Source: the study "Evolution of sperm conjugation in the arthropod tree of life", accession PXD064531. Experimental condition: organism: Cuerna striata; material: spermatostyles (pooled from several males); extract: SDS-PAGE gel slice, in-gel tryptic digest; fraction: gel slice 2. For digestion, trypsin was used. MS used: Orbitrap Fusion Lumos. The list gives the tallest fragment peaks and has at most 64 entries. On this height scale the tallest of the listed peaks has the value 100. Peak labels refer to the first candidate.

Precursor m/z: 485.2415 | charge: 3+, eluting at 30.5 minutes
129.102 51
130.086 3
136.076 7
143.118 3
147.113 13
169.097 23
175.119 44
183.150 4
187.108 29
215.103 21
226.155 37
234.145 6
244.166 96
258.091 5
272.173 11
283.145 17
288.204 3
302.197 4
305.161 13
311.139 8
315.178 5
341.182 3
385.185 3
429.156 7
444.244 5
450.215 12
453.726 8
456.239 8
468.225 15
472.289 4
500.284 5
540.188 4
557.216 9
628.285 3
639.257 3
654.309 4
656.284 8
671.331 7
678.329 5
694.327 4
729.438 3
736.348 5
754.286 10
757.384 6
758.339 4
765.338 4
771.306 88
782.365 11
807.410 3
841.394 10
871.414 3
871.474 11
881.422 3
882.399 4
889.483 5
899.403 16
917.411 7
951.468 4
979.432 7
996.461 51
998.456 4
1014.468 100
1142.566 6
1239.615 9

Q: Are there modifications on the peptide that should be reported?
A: Affirmative: carbamidomethylation on C6.

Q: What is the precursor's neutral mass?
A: A neutral mass of 1452.703 Da follows from (m/z − 1.00728) × 3.

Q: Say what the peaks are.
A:
y9	1014.468
y2	244.166
y1-H2O	129.102
b9	996.461
y2-H2O	226.155
a2	187.108
b2	215.103
y8-H2O	899.403
y1	147.113
internal PC(cam)GNQ	557.216
y11	1239.615
internal PC(cam)GNQV	656.284
internal PC(cam)GN	429.156
y8	917.411
b9-NH3	979.432
y10	1142.566
y7	757.384
b7-H2O	736.348
internal PC(cam)	258.091
b12^2	654.309
y1-NH3	130.086
y3-H2O	341.182

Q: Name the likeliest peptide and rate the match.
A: VDPKPC(cam)GNQVDPK (99%)

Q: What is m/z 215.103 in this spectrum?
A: At m/z 215.103: b2, corresponding to the first 2 residues (VD), charge 1+.

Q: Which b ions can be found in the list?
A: b2, b9 and b12.